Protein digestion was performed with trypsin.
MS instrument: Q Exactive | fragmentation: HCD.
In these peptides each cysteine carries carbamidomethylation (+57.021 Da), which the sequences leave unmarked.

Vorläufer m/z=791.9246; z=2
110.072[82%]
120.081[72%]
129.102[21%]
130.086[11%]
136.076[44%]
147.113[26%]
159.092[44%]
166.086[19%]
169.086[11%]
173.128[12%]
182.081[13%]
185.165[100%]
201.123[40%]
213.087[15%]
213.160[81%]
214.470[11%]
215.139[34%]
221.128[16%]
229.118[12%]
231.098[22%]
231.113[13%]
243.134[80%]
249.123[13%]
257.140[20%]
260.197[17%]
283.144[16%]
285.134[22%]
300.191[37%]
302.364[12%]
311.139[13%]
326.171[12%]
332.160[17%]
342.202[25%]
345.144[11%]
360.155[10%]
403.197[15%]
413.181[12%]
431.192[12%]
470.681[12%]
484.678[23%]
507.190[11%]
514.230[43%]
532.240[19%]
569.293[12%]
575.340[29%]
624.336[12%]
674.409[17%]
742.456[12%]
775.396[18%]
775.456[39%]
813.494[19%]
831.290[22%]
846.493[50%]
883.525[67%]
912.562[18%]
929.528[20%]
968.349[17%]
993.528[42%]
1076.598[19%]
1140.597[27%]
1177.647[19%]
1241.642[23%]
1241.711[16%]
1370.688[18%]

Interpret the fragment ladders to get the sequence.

Precursor m/z 791.9246, charge 2+, neutral mass 1581.835 Da.

y ions, from the C-terminus, starting at water plus a proton (19.018):
y1 147.113: +128.095 = K
y2 260.197: +113.084 = L/I
y ion 575.340: +315.143 = unidentified residues
y ion 674.409: +99.069 = V
y ion 775.456: +101.047 = T
y ion 846.493: +71.037 = A
y ion 993.528: +147.035 = M(+15.99)
y ion 1140.597: +147.069 = F
y ion 1241.642: +101.045 = T
y ion 1370.688: +129.046 = E
The last y ion falls 212.15 short of MH+, which corresponds to possibly L/I + V

b series, N-terminal residue first, counted from a proton (1.007):
b2 213.160: +212.153 = possibly L/I + V
b3 342.202: +129.042 = E

So far the sequence reads (212.153 Da)ETFM(+15.99)ATV(315.143 Da)LK, with masses in place of the unread parts. L is written for L/I.

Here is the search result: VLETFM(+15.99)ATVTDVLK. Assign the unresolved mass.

212.153 Da is VL, whose residues add up to 212.152.
315.143 Da is TDV, whose residues add up to 315.143.
Calculated mass 1581.832 Da; observed 1581.835 Da.

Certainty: near certain
Peaks accounted for: 120.08 Imm-F, 129.10 y1-H2O, 130.09 y1-NH3, 147.11 y1, 185.17 a2, 213.16 b2, 260.20 y2, 342.20 b3, 575.34 y5, 674.41 y6, 775.46 y7, 846.49 y8, 929.53 y9-CH4SO, 993.53 y9, 1076.60 y10-CH4SO, 1140.60 y10, 1177.65 y11-CH4SO, 1241.64 y11, 1370.69 y12